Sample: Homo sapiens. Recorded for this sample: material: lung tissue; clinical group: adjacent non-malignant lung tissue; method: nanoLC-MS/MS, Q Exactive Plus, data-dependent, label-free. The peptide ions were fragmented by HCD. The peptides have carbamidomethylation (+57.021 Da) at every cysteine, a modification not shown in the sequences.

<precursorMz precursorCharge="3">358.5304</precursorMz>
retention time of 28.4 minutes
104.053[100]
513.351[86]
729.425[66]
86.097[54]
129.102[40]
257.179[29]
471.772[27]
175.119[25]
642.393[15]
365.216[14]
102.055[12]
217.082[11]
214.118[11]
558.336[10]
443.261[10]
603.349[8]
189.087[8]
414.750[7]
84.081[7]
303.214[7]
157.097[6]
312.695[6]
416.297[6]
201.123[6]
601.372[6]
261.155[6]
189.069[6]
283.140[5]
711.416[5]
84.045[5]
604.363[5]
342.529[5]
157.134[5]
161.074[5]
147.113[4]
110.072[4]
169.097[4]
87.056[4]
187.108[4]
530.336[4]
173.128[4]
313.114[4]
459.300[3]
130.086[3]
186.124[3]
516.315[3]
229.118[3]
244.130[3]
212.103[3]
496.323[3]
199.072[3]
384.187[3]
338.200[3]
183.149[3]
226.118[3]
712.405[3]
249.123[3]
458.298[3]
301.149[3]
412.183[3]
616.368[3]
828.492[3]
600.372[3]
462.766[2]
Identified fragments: 84.045 imm. E-H2O, 84.081 imm. K-NH3, 86.097 imm. L/I, 102.055 imm. E, 104.053 imm. M, 129.102 int. GV-CO, 157.097 int. GV, 161.074 a2, 169.097 int. VS-H2O, 175.119 y1, 187.108 int. VS, 189.069 b2, 189.087 int. SE-CO, 199.072 int. SE-H2O, 214.118 int. GGV, 217.082 int. SE, 226.118 int. GVS-H2O, 244.130 int. GVS, 257.179 y4++, 301.149 int. GGVS, 303.214 y2, 312.695 y5-H2O++, 365.216 y6++, 414.750 y7++, 416.297 y3, 443.261 y8++, 462.766 y9-H2O++, 471.772 y9++, 496.323 y4-NH3, 513.351 y4, 642.393 y5, 711.416 y6-H2O, 712.405 y6-NH3, 729.425 y6, 828.492 y7
Likeliest peptide: MGGVSEPLKR 0.99
Mods: none | Elemental formula: C45H80N14O14S | Error: -0.5 ppm | Intensity explained: 83% | Source protein: Myeloperoxidase (MPO, P05164) | Residues: 644-653 | Organism: Homo sapiens | Precursor neutral mass: 1072.569 Da | Residues whose order the peaks leave open: none